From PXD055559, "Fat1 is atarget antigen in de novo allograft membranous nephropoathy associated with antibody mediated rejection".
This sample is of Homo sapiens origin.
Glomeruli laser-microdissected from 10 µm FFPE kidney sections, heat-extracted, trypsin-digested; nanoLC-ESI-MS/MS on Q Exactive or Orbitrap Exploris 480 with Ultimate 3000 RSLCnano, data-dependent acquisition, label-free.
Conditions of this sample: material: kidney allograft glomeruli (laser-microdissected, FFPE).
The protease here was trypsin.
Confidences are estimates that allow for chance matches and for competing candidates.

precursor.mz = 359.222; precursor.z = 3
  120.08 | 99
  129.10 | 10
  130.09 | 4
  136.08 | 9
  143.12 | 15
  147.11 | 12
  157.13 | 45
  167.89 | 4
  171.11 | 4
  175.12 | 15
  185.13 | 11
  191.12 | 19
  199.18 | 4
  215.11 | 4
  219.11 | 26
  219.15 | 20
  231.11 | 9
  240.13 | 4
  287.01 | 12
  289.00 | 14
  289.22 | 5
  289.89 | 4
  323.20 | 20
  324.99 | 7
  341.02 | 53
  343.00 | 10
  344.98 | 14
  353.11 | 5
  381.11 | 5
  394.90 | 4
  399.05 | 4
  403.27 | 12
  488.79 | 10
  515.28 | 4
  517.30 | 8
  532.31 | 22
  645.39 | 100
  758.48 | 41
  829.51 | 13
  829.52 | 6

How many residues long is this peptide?
9 residues.

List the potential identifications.
* VFAILENK[Methyl]K (90%)

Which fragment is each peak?
imm F 120.08
y1-H2O 129.10
y1-NH3 130.09
y1 147.11
int. AI-CO 157.13
int. AI 185.13
int. FA-CO 191.12
int. FA 219.11
a2 219.15
y2 289.22
y5++ 323.20
y3 403.27
y8++ 488.79
y4-NH3 515.28
y4 532.31
y5 645.39
y6 758.48
y7 829.52

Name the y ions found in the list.
y1, y2, y3, y4, y5, y6, y7 and y8.

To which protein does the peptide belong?
Tenascin (TNC, P24821), residues 692 to 700.

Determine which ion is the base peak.
What appears at m/z 645.39 is y5, namely the last 5 residues (LENKK), charge 1+.

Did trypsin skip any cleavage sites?
Zero.